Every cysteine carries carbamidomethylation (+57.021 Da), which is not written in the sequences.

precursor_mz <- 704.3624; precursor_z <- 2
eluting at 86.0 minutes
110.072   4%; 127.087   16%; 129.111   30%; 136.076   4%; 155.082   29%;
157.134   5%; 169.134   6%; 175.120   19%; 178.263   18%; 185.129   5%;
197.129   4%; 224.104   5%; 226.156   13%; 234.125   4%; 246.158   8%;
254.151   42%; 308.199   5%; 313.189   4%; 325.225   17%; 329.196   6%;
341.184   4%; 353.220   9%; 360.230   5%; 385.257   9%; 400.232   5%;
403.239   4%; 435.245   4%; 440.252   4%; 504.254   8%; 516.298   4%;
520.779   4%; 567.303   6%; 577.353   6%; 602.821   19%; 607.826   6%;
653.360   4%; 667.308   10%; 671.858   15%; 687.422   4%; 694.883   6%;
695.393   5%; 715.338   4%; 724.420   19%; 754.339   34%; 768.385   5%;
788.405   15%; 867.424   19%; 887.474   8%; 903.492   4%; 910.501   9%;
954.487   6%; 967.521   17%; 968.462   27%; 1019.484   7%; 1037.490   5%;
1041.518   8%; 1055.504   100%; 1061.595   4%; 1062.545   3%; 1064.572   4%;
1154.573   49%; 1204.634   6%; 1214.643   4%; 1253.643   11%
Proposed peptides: {"GPVVSTISYEEAR": 0.99}
Molecular formula: C61H98N16O22
Calculated monoisotopic mass: 1406.7042 Da
Precursor error: +4.3 ppm
Matched intensity: 53%
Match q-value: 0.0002
Protein: Transcriptional regulator protein, AsnC/GntR family (RHE_PD00109, Q8KL29)
Taxon: Rhizobium etli
Residues the ladder does not order: G1-P2, Y9-E11
Peak labels:
y1 175.120
y2 246.158
y5 667.308
y6 754.339
y7 867.424
y9 1055.504
y10 1154.573
y11 1253.643
b2 155.082
b3 254.151
b4 353.220
b5 440.252
y9-H2O 1037.490
a2 127.087
a3 226.156
a4 325.225
PV-CO internal 169.134
PV internal 197.129
imm(Y) 136.076

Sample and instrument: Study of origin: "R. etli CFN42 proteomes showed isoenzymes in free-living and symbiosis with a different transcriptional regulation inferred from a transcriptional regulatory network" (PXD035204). The specimen is from Rhizobium etli CFN 42. Conditions of this sample: strain: CFN42; material: bacteroids from root nodules; setting: symbiosis with Phaseolus vulgaris; time: 18 days post-inoculation. Digestion protease: trypsin. The instrument in this experiment was LTQ; ions were fragmented by HCD.